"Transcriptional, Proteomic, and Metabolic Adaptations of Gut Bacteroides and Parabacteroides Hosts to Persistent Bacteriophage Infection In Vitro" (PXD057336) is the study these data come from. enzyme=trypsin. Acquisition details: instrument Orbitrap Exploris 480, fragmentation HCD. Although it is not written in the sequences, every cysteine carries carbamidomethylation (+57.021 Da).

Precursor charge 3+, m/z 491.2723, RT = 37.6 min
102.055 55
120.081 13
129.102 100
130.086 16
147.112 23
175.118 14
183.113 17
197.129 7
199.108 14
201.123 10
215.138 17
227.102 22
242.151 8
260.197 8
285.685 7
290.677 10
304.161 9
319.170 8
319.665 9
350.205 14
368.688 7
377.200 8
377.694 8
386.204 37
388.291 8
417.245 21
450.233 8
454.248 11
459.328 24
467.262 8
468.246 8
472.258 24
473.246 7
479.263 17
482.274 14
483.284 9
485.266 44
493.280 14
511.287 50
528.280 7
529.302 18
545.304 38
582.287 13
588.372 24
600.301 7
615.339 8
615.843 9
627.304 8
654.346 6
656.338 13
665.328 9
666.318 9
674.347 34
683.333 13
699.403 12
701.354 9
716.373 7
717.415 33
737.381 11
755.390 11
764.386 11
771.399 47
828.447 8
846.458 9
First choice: ELKGTPEEEAKLK (prob. 0.99)
Modified residues: none
Elemental formula: C64H110N16O23
Precursor mass error: +1.4 ppm
Matched intensity: 50%
Bonds covered: 9 of 12
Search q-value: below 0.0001
Observed mass: 1470.795 Da
Annotation:
- 129.102: y1-H2O
- 102.055: a1
- 511.287: b5-H2O
- 485.266: precursor-H2O^3+
- 717.415: y6
- 472.258: y8^2+
- 588.372: y5
- 459.328: y4
- 147.112: y1
- 529.302: b5
- 215.138: a2
- 130.086: y1-NH3
- 350.205: y6-H2O^2+
- 699.403: y6-H2O
- 737.381: b7-H2O
- 755.390: b7
- 846.458: y7
- 615.843: y11^2+ M+1
- 388.291: y3
- 260.197: y2
- 615.339: y11^2+
- 828.447: y7-H2O
- 285.685: y5-H2O^2+
- 654.346: b12-H2O^2+